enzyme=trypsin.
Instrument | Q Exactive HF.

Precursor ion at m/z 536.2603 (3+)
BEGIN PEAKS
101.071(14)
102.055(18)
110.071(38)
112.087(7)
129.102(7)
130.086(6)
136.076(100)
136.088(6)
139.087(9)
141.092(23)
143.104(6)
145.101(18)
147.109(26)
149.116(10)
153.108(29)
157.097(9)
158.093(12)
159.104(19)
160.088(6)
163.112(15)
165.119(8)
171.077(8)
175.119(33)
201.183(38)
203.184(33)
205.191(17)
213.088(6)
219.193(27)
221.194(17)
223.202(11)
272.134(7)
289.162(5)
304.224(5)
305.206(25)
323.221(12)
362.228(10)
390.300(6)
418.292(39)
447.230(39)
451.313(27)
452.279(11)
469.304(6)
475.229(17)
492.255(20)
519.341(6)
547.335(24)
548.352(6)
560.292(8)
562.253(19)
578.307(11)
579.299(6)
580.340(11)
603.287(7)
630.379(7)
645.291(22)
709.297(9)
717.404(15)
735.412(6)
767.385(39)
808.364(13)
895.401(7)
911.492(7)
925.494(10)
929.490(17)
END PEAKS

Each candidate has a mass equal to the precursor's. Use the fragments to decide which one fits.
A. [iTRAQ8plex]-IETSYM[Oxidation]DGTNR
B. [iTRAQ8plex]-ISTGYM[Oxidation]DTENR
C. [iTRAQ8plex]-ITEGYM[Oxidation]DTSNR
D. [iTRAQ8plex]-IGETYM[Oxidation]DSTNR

Best fit: A
Match counts for b and y ions: 8 for A, 3 for B, 4 for C and 3 for D.

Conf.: 99%
Ions assigned: imm E at 102.055, imm R-NH3 at 112.087, imm Y at 136.076, y1-NH3 at 158.093, y1 at 175.119, y2-NH3 at 272.134, y2 at 289.162, a1 at 390.300, b1 at 418.292, y4 at 447.230, a2 at 519.341, b2 at 547.335, y5 at 562.253, b3-H2O at 630.379, y6-CH4SO at 645.291, y6 at 709.297, b4-H2O at 717.404, b4 at 735.412